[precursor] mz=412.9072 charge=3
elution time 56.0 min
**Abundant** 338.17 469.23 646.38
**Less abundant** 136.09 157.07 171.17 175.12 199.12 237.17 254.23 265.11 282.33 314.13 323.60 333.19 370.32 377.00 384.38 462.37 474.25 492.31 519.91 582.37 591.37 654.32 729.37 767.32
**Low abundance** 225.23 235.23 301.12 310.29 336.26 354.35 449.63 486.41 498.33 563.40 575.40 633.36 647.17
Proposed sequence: VVVHGVPSDVTK
Posterior probability: 90%
Chemical formula: C55H93N15O17; Monoisotopic mass: 1235.6874 Da; Error: +10.0 ppm; Bond coverage: 4 of 11
Annotation:
462.37 → y4
646.38 → y6
323.60 → y6++
519.91 → y10++
199.12 → b2
492.31 → b5
591.37 → b6
474.25 → b5-H2O
171.17 → a2

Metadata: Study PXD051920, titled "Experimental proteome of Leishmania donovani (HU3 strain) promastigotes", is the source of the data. organism=Leishmania donovani. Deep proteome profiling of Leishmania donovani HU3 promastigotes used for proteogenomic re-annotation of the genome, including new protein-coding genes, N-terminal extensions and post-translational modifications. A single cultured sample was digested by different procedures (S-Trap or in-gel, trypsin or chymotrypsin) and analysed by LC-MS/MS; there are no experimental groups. Sample details: strain: HU3; material: promastigote cells; time: mid-logarithmic growth phase; medium: RPMI with 10% fetal bovine serum and hemin. For digestion, trypsin was used. For these measurements the instrument was LTQ Orbitrap Velos. MS2 resolution: low (0.5 m/z tolerance).